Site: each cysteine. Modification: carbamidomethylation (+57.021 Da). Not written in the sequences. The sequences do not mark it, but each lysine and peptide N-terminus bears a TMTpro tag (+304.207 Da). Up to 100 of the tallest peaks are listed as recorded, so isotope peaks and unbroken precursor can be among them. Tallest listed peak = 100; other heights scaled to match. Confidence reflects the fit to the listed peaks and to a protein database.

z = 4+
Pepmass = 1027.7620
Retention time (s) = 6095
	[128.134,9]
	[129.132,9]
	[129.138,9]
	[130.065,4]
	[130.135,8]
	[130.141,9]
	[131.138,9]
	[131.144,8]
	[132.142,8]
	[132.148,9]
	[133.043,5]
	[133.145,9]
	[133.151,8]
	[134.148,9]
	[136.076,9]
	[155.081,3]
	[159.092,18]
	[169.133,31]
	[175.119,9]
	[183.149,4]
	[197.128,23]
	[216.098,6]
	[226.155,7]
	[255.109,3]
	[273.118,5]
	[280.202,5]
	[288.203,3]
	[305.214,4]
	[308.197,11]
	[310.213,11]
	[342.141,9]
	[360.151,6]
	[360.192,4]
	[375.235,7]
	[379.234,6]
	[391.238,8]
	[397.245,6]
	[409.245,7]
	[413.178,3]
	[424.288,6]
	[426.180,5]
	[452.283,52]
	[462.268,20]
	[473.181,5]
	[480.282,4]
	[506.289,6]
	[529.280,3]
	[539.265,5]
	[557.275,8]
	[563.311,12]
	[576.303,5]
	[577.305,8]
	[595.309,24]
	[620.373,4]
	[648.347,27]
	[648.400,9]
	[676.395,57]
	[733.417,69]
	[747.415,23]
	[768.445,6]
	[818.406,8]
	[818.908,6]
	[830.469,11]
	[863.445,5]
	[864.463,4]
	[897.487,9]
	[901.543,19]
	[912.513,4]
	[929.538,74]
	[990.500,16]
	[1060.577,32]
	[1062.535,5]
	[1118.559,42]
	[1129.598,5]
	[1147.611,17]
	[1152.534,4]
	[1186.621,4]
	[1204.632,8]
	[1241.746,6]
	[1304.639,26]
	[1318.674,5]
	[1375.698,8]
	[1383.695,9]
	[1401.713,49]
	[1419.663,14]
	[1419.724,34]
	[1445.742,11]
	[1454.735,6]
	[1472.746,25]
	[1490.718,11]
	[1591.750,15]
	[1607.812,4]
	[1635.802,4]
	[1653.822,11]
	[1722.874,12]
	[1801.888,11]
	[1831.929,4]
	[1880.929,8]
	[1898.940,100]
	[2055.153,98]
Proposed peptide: SNGLGPVMSGNTAYPVISCPPITADWGAQDVWSSLR [99%]
PTMs: only the fixed ones
Matched intensity: 75%
Bonds covered: 25 of 35
Observed mass: 4107.019 Da
Order taken from the database: S1-N2, A13-Y14, P15-C19, P21-I22, T23-A24, G27-A28, Q29-D30
Fragment assignments: 1898.940: y17; 929.538: b7; 733.417: b5; 676.395: b4; 1401.713: b12-18; 1118.559: y10; 1419.724: b12; 1060.577: b8; 169.133: int. PV-28; 648.347: y5; 1304.639: y11; 1472.746: b13-18; 595.309: int. PPITAD; 197.128: int. PV; 747.415: y6; 462.268: y4; 901.543: a7; 159.092: imm W; 1147.611: b9; 990.500: y8; 1591.750: y14; 1419.663: y12; 563.311: b3; 1653.822: b14; 310.213: int. PVI; 308.197: int. PPI; 830.469: b6; 1801.888: y16; 128.134: reporter ion; 136.076: imm Y; 129.138: reporter ion; 130.141: reporter ion; 134.148: reporter ion; 132.148: reporter ion; 648.400: a4; 133.145: reporter ion; 131.138: reporter ion; 175.119: y1; 129.132: reporter ion; 130.135: reporter ion; 1880.929: y17-18; 557.275: int. PVISC; 131.144: reporter ion; 1204.632: b10; 133.151: reporter ion; 132.142: reporter ion; 375.235: y3; 409.245: int. PPIT; 360.151: int. SGNT; 216.098: int. NT; 506.289: b2; 397.245: int. PVIS; 133.043: imm C(cam); 1129.598: b9-18; 273.118: int. GNT; 1318.674: b11; 360.192: int. YPV; 912.513: b7-17; 1186.621: b10-18; 1831.929: b16-18; 480.282: int. PPITA; 1635.802: b14-18; 305.214: cleaved tag; 255.109: int. GNT-18; 288.203: y2; 155.081: int. GP

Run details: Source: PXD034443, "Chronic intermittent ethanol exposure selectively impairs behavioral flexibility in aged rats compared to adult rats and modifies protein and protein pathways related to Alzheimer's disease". Derived from Rattus norvegicus. Conditions of this sample: material: hippocampus; time: aged (70 weeks old at start); tmt mix: ethanol gavage and water gavage rats; fraction: 8. Proteins were cut into peptides with trypsin. Instrument of acquisition: Q Exactive HF.